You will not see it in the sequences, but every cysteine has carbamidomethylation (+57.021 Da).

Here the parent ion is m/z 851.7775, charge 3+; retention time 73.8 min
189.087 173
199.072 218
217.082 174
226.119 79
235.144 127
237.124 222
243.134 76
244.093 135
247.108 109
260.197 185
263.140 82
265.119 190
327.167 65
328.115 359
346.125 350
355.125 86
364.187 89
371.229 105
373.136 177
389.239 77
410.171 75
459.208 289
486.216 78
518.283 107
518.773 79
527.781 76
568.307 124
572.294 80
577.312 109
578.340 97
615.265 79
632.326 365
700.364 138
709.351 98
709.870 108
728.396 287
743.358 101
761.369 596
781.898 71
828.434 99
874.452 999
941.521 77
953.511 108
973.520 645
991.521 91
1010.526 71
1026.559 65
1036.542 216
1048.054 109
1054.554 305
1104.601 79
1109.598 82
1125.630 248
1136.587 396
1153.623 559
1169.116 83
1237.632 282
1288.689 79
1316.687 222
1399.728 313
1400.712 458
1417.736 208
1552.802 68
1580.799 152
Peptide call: DTELIRPQTVYTYVLENEELK 0.99
PTMs: none | Elemental formula: C114H181N27O39 | Theoretical neutral mass: 2552.3010 Da | Share of listed intensity explained: 90% | Bonds covered: 17 of 20 | Neutral mass: 2552.311 Da | Stretches of unproven order: D1-T2, P7-Q8, L20-K21
Matched peaks: y_7 874.452, y_8 973.520, y_6 761.369, b_10 1153.623, y_9 1136.587, y_5 632.326, b_3-H2O 328.115, b_3 346.125, b_12-H2O 1399.728, b_9 1054.554, b_4 459.208, b_6 728.396, y_10 1237.632, a_10 1125.630, b_11 1316.687, internal YT-CO 237.124, b_2-H2O 199.072, b_9-H2O 1036.542, b_12 1417.736, internal YT 265.119, y_2 260.197, internal ENE 373.136, b_2 217.082, a_2 189.087, b_13 1580.799, b_12-H2O++ 700.364, internal EN 244.093, internal VY-CO 235.144, b_10-H2O++ 568.307, y_17++ 1048.054, b_10++ 577.312, internal YT-H2O 247.108, b_8 953.511, y_4 518.283, y_3-H2O 371.229, y_6-H2O 743.358, y_16++ 991.521, internal TVY 364.187, internal ENE-H2O 355.125, y_19++ 1169.116, internal VY 263.140, b_5 572.294, b_9-H2O++ 518.773, y_18++ 1104.601, internal PQ 226.119, a_11 1288.689, internal LENE 486.216, y_3 389.239, internal EL 243.134, b_9++ 527.781, b_13-H2O++ 781.898, a_13 1552.802, internal PQT 327.167, a_9 1026.559

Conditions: Proteins were digested with trypsin. Tandem mass spectra were obtained by HCD.